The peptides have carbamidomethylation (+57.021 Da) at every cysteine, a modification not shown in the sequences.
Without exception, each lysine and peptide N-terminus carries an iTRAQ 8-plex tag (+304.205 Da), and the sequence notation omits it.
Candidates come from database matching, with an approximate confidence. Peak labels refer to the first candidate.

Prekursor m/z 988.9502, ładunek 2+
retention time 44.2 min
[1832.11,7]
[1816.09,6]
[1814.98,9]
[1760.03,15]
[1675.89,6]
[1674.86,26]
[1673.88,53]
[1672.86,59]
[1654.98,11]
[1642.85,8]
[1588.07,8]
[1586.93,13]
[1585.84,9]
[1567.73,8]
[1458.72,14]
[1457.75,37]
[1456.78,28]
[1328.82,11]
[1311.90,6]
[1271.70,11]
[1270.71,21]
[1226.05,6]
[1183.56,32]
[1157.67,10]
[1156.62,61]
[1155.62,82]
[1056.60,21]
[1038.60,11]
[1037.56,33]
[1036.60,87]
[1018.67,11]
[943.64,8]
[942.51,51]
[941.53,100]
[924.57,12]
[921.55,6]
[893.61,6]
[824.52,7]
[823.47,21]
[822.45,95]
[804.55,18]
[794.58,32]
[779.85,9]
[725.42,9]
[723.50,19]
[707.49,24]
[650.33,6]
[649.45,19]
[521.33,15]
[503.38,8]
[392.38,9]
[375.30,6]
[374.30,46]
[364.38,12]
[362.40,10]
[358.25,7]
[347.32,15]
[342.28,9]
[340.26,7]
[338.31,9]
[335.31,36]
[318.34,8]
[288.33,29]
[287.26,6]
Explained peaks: y(2) +CR 335.31, y(5) +GW[+31.9898]L 723.50, y(6) +A 794.58, y(7) +F 941.53, y(8) +D 1056.60, y(9) +V 1155.62, y(10) +D 1270.71, y(12) +GE 1456.78, y(13) +E 1585.84, b(1) +S 392.38, b(2) +E 521.33, b(4) +GE 707.49, b(5) +D 822.45, b(6) +V 921.55, b(7) +D 1036.60, b(8) +F 1183.56, b(10) +AG 1311.90, b(12) +W[+31.9898]L 1642.85, y(2)-NH3 318.34, y(4)-NH3 649.45, y(7)-NH3 924.57, y(13)-H2O 1567.73, b(2)-H2O 503.38, b(5)-H2O 804.55, b(7)-H2O 1018.67, a(1) 364.38, a(6) 893.61, y(4)-NH3 iso1 650.33, b(5) iso1 823.47, y(7) iso1 942.51, b(7) iso1 1037.56, y(9) iso1 1156.62, y(10) iso1 1271.70
Suggested sequence: SEGEDVDFAGW[+31.9898]LCR, 0.90
Formula: C77[13C]7H125N22[15N]O30S; Precursor mass error: -1.5 ppm; Source protein: Dual specificity mitogen-activated protein kinase kinase 2 (Map2k2, P36506); Location: 372-385; Order not fixed by the main ion series: G3-E4, W11-L12, C13-R14

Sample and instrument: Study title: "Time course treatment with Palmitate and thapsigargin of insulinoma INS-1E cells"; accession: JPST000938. Sample organism: Rattus rattus. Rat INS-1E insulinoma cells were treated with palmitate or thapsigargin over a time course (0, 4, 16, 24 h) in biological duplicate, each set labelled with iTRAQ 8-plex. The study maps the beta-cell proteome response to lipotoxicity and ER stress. The sample: material: INS-1E insulinoma cells; strain: INS-1E. Digestion: trypsin. Run on LTQ Orbitrap Velos, fragmented with CID. Fragment m/z values are accurate only to about 0.5.